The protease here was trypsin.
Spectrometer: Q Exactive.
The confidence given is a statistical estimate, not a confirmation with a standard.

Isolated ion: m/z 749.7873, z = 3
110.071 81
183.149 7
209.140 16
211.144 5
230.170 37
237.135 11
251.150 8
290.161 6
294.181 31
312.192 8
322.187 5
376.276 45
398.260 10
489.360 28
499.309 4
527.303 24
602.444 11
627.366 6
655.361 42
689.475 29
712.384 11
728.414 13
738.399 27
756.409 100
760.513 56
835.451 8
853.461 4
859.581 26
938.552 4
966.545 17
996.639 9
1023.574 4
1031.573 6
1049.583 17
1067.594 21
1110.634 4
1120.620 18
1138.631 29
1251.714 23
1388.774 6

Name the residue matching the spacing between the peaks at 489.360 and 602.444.
The distance between the peaks is 113.084, which fits the residue mass of leucine or isoleucine (L/I), 113.084.

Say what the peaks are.
110.07 (H immonium) | 183.15 (int. PL-CO) | 209.14 (int. HV-CO) | 211.14 (int. PL) | 230.17 (tag ion) | 237.14 (int. HV) | 251.15 (int. LH) | 294.18 (int. TPL-H2O) | 312.19 (int. TPL) | 322.19 (int. ALH) | 376.28 (y1) | 398.26 (b2) | 489.36 (y2) | 499.31 (a3) | 527.30 (b3) | 602.44 (y3) | 627.37 (a4) | 655.36 (b4) | 689.48 (y4) | 728.41 (a5) | 738.40 (b5-H2O) | 756.41 (b5) | 760.51 (y5) | 835.45 (b6-H2O) | 853.46 (b6) | 859.58 (y6) | 938.55 (a7) | 966.55 (b7) | 996.64 (y7) | 1049.58 (b8-H2O) | 1067.59 (b8) | 1110.63 (a9) | 1120.62 (b9-H2O) | 1138.63 (b9) | 1251.71 (b10) | 1388.77 (b11)

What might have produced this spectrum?
(tmt)-PAEQTPLTALHVASLIK(tmt)
Conf.: very strong

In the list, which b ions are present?
b2, b3, b4, b5, b6, b7, b8, b9, b10 and b11.

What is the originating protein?
Aldehyde dehydrogenase 1A1 (ALDH1A1, P00352), residues 194 to 210.

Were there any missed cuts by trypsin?
No missed sites.

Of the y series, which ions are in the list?
y1, y2, y3, y4, y5, y6 and y7.